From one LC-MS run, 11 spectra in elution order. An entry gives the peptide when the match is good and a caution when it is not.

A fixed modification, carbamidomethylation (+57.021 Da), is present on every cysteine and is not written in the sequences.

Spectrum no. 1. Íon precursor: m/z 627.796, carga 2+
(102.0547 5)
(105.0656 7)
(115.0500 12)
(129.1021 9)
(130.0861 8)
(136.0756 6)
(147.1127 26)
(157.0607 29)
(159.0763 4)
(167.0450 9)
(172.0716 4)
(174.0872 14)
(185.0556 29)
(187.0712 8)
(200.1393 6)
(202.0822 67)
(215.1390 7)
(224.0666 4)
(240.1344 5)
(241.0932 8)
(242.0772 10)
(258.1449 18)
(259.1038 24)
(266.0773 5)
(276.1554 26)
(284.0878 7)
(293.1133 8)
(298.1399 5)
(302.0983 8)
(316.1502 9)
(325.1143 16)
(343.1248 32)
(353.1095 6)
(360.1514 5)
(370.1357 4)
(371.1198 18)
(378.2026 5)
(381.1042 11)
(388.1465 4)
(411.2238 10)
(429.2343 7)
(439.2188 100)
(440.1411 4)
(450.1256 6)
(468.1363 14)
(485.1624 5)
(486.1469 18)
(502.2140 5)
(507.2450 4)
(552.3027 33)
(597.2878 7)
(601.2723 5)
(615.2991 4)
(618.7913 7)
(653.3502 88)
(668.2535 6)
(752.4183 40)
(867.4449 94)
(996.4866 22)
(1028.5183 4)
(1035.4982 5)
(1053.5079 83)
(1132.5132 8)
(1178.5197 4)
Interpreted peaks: 102.05 (E immonium), 129.10 (y_1-H2O), 130.09 (y_1-NH3), 136.08 (Y immonium), 147.11 (y_1), 159.08 (internal-GE-CO), 172.07 (internal-NG), 174.09 (a_2), 185.06 (b_2-NH3), 187.07 (internal-GE), 202.08 (b_2), 215.14 (internal-TI), 241.09 (b_3-H2O), 242.08 (b_3-NH3), 258.14 (y_2-H2O), 259.10 (b_3), 276.16 (y_2), 284.09 (internal-GED-H2O), 293.11 (internal-YE), 298.14 (internal-DVT-H2O), 302.10 (internal-GED), 316.15 (internal-DVT), 360.15 (a_4), 370.14 (b_4-H2O), 371.12 (b_4-NH3), 378.20 (internal-TIY), 388.15 (b_4), 429.23 (internal-DVTI), 439.22 (y_3), 485.16 (b_5-H2O), 486.15 (b_5-NH3), 507.25 (internal-TIYE), 552.30 (y_4), 618.79 (precursor-H2O++), 653.35 (y_5), 752.42 (y_6), 867.44 (y_7), 996.49 (y_8), 1035.50 (y_9-H2O), 1053.51 (y_9)
Candidates: {"SNGEDVTIYEK": 0.99}

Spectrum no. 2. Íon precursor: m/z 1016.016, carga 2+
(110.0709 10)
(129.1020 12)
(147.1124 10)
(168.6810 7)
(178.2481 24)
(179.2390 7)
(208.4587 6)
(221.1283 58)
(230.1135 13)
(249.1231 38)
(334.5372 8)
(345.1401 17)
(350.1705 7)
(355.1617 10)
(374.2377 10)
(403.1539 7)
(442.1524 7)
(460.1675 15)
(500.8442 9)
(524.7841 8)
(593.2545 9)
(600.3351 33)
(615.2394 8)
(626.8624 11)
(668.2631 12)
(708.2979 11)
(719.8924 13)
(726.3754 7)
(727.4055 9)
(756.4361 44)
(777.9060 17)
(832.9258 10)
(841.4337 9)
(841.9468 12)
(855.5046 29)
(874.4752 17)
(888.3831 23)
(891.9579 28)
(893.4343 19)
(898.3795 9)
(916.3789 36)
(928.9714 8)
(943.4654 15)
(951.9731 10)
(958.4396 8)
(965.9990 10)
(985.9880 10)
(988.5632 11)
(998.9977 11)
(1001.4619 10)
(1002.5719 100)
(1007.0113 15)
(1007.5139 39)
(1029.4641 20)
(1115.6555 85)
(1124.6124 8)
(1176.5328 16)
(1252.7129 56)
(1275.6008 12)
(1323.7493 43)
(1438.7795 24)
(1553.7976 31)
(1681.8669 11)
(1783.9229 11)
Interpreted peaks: 110.07 (H immonium), 129.10 (y_1-H2O), 147.11 (y_1), 221.13 (a_2), 230.11 (internal-TQ), 249.12 (b_2), 345.14 (internal-TQD), 350.17 (b_3), 355.16 (internal-PEQ), 374.24 (y_3), 460.17 (internal-TQDD), 593.25 (b_5), 600.34 (y_5), 626.86 (y_10++), 719.89 (y_12++), 756.44 (y_6), 832.93 (y_14-NH3++), 841.43 (y_14++), 855.50 (y_7), 888.38 (a_8), 891.96 (y_15++), 893.43 (b_15++), 916.38 (b_8), 1001.46 (a_9), 1002.57 (y_8), 1007.01 (precursor-H2O++), 1007.51 (precursor-NH3++), 1029.46 (b_9), 1115.66 (y_9), 1176.53 (b_10), 1252.71 (y_10), 1275.60 (b_11), 1323.75 (y_11), 1438.78 (y_12), 1553.80 (y_13), 1681.87 (y_14)
Candidates: {"TFTQDDAHLFVRPEQVK": 0.99}

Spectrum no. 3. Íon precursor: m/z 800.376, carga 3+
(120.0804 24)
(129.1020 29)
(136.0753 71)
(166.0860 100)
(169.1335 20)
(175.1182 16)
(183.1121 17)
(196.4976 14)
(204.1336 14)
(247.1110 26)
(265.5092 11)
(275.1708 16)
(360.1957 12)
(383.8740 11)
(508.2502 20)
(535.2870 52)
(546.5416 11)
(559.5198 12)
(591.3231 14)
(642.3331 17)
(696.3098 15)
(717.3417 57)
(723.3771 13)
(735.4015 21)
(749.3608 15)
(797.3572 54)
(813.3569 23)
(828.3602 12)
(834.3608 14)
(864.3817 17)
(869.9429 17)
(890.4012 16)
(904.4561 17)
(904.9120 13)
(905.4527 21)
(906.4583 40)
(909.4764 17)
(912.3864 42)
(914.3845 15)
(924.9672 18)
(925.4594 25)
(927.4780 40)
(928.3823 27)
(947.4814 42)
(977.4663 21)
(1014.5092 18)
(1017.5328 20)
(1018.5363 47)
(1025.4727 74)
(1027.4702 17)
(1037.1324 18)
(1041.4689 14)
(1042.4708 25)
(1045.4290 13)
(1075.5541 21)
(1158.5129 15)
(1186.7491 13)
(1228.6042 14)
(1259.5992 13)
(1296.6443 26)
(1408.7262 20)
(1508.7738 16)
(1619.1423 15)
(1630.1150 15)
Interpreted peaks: 120.08 (F immonium), 166.09 (b_3++), 175.12 (y_1), 508.25 (y_4), 696.31 (y_6), 717.34 (b_7), 797.36 (y_7), 909.48 (b_9-H2O), 912.39 (y_8), 927.48 (b_9), 1014.51 (b_10), 1025.47 (y_9)
Candidates: {"KSDGSLEPLSM(+15.99)NVIDTGMGFER": 0.90}

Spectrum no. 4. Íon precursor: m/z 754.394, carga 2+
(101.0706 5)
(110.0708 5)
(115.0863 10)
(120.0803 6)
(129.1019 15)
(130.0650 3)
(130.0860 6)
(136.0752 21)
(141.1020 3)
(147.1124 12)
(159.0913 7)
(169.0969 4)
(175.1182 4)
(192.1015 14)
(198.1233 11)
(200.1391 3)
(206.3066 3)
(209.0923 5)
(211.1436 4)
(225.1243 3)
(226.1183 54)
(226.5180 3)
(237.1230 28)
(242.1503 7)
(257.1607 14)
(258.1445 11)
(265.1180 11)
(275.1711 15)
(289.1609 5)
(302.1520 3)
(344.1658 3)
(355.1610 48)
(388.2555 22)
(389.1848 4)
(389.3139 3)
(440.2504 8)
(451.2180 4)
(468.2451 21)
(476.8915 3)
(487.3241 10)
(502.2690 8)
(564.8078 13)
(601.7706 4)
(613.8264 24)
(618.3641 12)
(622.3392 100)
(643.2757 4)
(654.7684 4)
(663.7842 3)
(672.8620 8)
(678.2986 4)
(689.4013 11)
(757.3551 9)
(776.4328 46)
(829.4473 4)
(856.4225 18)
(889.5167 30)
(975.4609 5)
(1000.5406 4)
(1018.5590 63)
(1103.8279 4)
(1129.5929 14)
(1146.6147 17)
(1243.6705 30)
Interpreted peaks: 101.07 (Q immonium), 129.10 (y_1-H2O), 130.09 (y_1-NH3), 136.08 (Y immonium), 147.11 (y_1), 198.12 (internal-PQ-CO), 226.12 (internal-PQ), 237.12 (a_2), 242.15 (internal-LQ), 257.16 (y_2-H2O), 258.14 (y_2-NH3), 265.12 (b_2), 275.17 (y_2), 302.15 (internal-AMV), 355.16 (internal-PQE), 388.26 (y_3), 389.18 (internal-SAMV), 468.25 (internal-PQEI), 487.32 (y_4), 564.81 (y_10-H2O++), 613.83 (y_11-NH3++), 618.36 (y_5), 622.34 (y_11++), 672.86 (y_12++), 689.40 (y_6), 776.43 (y_7), 889.52 (y_8), 1000.54 (y_9-H2O), 1018.56 (y_9), 1129.59 (y_10-NH3), 1146.61 (y_10), 1243.67 (y_11)
Candidates: {"YTPQEISAMVLQK": 0.99}

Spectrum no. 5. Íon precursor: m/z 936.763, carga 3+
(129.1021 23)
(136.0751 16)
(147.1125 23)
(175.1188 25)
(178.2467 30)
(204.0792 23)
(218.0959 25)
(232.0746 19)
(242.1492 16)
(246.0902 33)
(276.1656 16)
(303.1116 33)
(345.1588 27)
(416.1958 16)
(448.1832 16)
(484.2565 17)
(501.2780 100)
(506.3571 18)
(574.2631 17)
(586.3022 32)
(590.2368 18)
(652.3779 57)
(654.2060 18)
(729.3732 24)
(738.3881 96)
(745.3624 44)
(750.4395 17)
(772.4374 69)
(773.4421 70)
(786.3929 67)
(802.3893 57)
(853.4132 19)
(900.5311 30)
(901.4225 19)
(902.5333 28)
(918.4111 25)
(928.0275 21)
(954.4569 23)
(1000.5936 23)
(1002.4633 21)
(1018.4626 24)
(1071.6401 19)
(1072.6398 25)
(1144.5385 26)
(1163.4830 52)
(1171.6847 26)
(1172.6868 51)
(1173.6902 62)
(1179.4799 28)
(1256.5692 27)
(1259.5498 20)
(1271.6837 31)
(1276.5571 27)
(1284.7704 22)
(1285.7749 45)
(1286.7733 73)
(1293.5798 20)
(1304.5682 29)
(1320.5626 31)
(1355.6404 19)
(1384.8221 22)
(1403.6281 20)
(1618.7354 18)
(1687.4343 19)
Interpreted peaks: 175.12 (y_1), 218.10 (a_2), 246.09 (b_2), 276.17 (y_2), 303.11 (internal-CAA), 345.16 (b_3), 484.26 (y_4-NH3), 501.28 (y_4), 574.26 (b_6), 738.39 (y_7-CH4SO), 745.36 (y_6), 802.39 (y_7), 853.41 (y_8-CH4SO), 954.46 (y_9-CH4SO), 1018.46 (y_9), 1144.54 (y_22-H2O++), 1163.48 (b_12), 1256.57 (y_12-CH4SO), 1259.55 (b_13-NH3), 1276.56 (b_13), 1320.56 (y_12), 1355.64 (y_13-CH4SO)
Candidates: {"NMVTGAAQM(+15.99)DGAILVCAATDGPM(+15.99)PQTR": 0.80, "NM(+15.99)VTGAAQM(+15.99)DGAILVCAATDGPMPQTR": 0.10}
The peaks do not settle the modification site.
Apparently also in the isolation window: ALGMNVLTAVKPGQLMVK [z=2] - 147.11 (y_1), 242.15 (b_3), 586.30 (b_6), 772.44 (y_7), 900.53 (y_8), 1171.68 (y_11), 1284.77 (y_12)

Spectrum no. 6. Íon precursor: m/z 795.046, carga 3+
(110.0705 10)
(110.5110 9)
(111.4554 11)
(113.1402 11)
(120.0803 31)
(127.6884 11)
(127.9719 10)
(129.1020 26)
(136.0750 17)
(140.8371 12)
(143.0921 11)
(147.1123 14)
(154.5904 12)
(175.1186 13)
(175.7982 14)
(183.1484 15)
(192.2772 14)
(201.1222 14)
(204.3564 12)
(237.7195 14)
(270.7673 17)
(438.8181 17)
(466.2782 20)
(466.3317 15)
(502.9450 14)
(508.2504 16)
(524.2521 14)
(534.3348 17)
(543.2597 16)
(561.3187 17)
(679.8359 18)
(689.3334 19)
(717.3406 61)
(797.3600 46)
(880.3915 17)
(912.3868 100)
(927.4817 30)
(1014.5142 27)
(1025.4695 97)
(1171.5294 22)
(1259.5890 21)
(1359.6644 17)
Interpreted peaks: 120.08 (F immonium), 175.12 (y_1), 201.12 (internal-SL), 508.25 (y_4), 543.26 (internal-PLSMN), 679.84 (b_13++), 717.34 (b_7), 797.36 (y_7), 912.39 (y_8), 927.48 (b_9), 1014.51 (b_10), 1025.47 (y_9), 1259.59 (b_12)
Candidates: {"KSDGSLEPLSMNVIDTGMGFER": 0.90}

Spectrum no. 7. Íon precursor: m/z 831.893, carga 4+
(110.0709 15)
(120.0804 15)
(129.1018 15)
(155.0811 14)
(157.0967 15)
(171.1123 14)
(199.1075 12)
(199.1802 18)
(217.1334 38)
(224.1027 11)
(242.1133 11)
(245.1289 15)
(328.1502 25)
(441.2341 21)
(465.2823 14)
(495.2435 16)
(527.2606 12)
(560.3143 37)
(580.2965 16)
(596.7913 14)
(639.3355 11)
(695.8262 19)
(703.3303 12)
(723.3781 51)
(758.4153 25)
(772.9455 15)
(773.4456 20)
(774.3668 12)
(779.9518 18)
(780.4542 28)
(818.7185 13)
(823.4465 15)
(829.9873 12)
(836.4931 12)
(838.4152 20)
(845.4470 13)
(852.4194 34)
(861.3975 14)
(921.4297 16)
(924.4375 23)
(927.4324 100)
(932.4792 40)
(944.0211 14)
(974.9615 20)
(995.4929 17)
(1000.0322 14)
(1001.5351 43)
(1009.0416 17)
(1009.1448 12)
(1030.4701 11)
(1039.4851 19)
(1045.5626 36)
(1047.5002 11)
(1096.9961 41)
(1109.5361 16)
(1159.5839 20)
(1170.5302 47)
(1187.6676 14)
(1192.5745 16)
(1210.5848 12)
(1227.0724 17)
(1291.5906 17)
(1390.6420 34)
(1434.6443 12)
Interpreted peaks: 110.07 (H immonium), 120.08 (F immonium), 129.10 (a_2), 155.08 (internal-GP), 157.10 (b_2), 171.11 (internal-LG), 199.11 (internal-PT), 217.13 (internal-PF-CO), 224.10 (internal-SGP-H2O), 242.11 (internal-SGP), 245.13 (internal-PF), 328.15 (internal-PTE), 441.23 (internal-PTEL), 495.24 (y_9++), 527.26 (b_6-H2O), 560.31 (y_6), 580.30 (y_11++), 703.33 (internal-PTELFD), 723.38 (y_7), 774.37 (y_14++), 838.42 (y_15++), 852.42 (y_8), 861.40 (y_23+++), 924.44 (y_17++), 927.43 (y_25+++), 974.96 (y_18++), 1030.47 (y_19-H2O++), 1039.49 (y_19++), 1097.00 (y_20++), 1159.58 (y_11), 1170.53 (y_21++), 1227.07 (y_22++), 1291.59 (y_23++), 1390.64 (y_25++), 1434.64 (y_13)
Candidates: {"VGSGPFPTELFDETGDKLCDLGHEYGAVTGR": 0.99}
Apparently also in the isolation window: IITHPNFNGNTLDNDIM(+15.99)LIKLSSPATLNSR [z=4] - 465.28 (b_4), 758.42 (y_7), 823.45 (b_7), 845.45 (y_8), 932.48 (y_9), 1045.56 (y_10)

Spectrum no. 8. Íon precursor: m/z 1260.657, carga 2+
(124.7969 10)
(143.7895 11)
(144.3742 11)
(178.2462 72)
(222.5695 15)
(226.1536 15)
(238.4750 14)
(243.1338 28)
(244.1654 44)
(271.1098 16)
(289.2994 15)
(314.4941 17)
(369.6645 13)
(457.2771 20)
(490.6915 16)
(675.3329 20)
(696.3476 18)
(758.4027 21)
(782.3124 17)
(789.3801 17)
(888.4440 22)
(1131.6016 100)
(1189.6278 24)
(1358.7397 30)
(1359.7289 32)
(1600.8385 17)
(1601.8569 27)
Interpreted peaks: 226.15 (y_2-H2O), 243.13 (b_2), 244.17 (y_2), 457.28 (y_5), 675.33 (internal-PYITAE), 758.40 (y_8), 1131.60 (y_11), 1358.74 (y_13)
Candidates: {"IELSSTTSTEINLPYITAEGGVPK": 0.90}

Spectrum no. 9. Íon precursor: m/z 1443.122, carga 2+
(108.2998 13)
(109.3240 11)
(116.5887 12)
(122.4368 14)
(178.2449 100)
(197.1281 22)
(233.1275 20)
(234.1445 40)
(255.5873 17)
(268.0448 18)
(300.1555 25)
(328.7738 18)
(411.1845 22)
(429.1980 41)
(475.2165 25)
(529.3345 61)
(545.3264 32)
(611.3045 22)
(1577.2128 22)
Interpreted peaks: 234.14 (y_2), 300.16 (internal-IAD), 411.18 (b_4-H2O), 429.20 (b_4), 529.33 (y_5)
Candidates: {"EIADIPEDIDMDFDDMDM(+15.99)QTPVVSK": 0.25, "EIADIPEDIDMDFDDM(+15.99)DMQTPVVSK": 0.20, "EIADIPEDIDM(+15.99)DFDDMDMQTPVVSK": 0.10, "something unlisted": 0.45}
The peaks do not settle the modification site.

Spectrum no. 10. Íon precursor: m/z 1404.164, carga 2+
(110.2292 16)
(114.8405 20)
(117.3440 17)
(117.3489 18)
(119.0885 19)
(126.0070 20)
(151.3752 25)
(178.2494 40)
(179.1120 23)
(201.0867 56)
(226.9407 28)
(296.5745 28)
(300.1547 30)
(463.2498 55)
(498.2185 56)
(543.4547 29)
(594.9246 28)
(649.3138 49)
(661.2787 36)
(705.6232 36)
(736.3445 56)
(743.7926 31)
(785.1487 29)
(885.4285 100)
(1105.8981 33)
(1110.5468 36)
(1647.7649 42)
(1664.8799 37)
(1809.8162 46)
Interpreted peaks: 201.09 (b_2), 300.15 (b_3), 463.25 (y_5), 498.22 (b_5-H2O), 649.31 (y_7), 736.34 (y_8), 885.43 (b_9), 1809.82 (y_17)
Candidates: {"AEVTDIANAIYSYTDALM(+15.99)LSGETASGK": 0.90}

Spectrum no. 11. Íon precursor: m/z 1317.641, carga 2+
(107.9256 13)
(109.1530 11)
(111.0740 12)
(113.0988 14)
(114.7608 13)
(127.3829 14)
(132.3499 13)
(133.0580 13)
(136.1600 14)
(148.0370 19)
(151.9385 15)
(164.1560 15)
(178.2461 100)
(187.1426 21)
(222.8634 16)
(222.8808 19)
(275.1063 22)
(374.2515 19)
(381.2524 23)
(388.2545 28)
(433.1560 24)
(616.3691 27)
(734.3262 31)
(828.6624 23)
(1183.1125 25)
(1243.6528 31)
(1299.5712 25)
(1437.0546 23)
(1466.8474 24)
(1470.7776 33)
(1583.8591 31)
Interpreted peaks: 388.25 (y_4), 433.16 (internal-PGMM(+15.99)), 616.37 (y_6), 1243.65 (y_12), 1470.78 (y_14), 1583.86 (y_15)
Candidates: {"ASMPGMM(+15.99)DTILNLGLNDEVVEGLAK": 0.25, "ASMPGM(+15.99)MDTILNLGLNDEVVEGLAK": 0.20, "ASM(+15.99)PGMMDTILNLGLNDEVVEGLAK": 0.15, "something unlisted": 0.40}
The peaks do not settle the modification site.

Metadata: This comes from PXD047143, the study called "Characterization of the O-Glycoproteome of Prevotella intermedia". Derived from Prevotella intermedia ATCC 25611 = DSM 20706. The sample: strain: ATCC 25611. Protein cleavage by trypsin. The spectra were recorded on Orbitrap Fusion Lumos.